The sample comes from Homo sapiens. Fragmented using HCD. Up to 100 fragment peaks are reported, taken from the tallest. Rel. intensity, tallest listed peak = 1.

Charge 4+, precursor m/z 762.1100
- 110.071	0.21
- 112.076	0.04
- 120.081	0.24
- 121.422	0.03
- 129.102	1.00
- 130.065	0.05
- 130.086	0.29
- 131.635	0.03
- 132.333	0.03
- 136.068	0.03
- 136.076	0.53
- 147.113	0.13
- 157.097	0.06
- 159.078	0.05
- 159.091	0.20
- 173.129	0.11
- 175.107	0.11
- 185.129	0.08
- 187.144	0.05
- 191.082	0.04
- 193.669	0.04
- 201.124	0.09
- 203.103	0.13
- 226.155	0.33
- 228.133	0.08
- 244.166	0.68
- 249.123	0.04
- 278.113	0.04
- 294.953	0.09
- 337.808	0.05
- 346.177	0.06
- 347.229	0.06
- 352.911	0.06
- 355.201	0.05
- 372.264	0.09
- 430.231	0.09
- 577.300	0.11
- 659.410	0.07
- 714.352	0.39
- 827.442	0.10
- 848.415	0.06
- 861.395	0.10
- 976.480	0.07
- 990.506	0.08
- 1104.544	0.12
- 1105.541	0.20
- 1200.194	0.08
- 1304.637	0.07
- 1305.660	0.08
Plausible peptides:
1. KTSFAWHTEDM[Oxidation]DLYSINYLHFGEPK (90%)
Mass error: +3.1 ppm
Bond coverage: 10 of 24
Organism: Homo sapiens
Residues the ladder does not order: K1-F4, A5-M11, D12-I16, G22-E23
Fragment ions:
110.071 H immonium
120.081 F immonium
129.102 y_1-H2O
130.086 y_1-NH3
136.076 Y immonium
147.113 y_1
159.091 W immonium
173.129 internal-SI-CO
201.124 internal-SI
226.155 y_2-H2O
228.133 internal-IN
244.166 y_2
278.113 internal-NY
355.201 y_3-H2O
430.231 y_4
577.300 y_5
714.352 y_6
827.442 y_7
848.415 y_14²⁺
861.395 y_21³⁺
990.506 y_8
1104.544 y_9